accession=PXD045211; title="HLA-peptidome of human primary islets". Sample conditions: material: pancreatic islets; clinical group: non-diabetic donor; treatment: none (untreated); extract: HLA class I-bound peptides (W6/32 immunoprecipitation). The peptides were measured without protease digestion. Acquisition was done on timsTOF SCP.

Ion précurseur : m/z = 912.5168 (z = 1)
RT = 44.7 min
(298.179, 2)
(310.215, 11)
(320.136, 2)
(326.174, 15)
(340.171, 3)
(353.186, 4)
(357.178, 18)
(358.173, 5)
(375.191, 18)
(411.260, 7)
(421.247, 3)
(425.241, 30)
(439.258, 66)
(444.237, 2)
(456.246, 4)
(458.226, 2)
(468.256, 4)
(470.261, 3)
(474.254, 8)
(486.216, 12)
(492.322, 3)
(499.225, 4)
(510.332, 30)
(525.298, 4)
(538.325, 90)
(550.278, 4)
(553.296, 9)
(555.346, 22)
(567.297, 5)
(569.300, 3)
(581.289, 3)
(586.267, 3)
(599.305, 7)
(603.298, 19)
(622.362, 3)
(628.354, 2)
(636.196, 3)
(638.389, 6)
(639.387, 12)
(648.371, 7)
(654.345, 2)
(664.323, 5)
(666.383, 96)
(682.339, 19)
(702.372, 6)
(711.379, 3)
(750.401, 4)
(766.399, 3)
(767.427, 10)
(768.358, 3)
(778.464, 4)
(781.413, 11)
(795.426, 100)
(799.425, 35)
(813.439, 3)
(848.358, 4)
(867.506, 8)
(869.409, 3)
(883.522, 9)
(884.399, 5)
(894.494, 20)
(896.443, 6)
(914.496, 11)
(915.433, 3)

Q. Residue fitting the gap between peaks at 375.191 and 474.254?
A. The match is valine (V): gap 99.063, residue mass 99.068.

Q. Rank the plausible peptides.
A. LPVEVQEV [very high, 99%]

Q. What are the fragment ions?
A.
m/z 795.426: b7+
m/z 666.383: b6+
m/z 538.325: b5+
m/z 439.258: b4+
m/z 799.425: y7+
m/z 425.241: internal PVEV
m/z 510.332: a5+
m/z 894.494: precursor-H2O+
m/z 603.298: y5+
m/z 682.339: internal PVEVQE
m/z 357.178: y3-H2O+
m/z 375.191: y3+
m/z 326.174: internal PVE
m/z 486.216: internal EVQE
m/z 310.215: b3+
m/z 781.413: y7-H2O+
m/z 767.427: a7+
m/z 553.296: internal PVEVQ
m/z 474.254: y4+
m/z 411.260: a4+
m/z 648.371: b6-H2O+
m/z 638.389: a6+
m/z 702.372: y6+
m/z 456.246: y4-H2O+
m/z 586.267: y5-NH3+
m/z 421.247: b4-H2O+

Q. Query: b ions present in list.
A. b3, b4, b5, b6 and b7.

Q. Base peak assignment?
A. The signal at m/z 795.426 is annotated b7+: the first 7 residues (LPVEVQE), charge 1+.

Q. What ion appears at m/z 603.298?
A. The peak at m/z 603.298 is assigned to y5+, which represents the last 5 residues (EVQEV), charge 1+.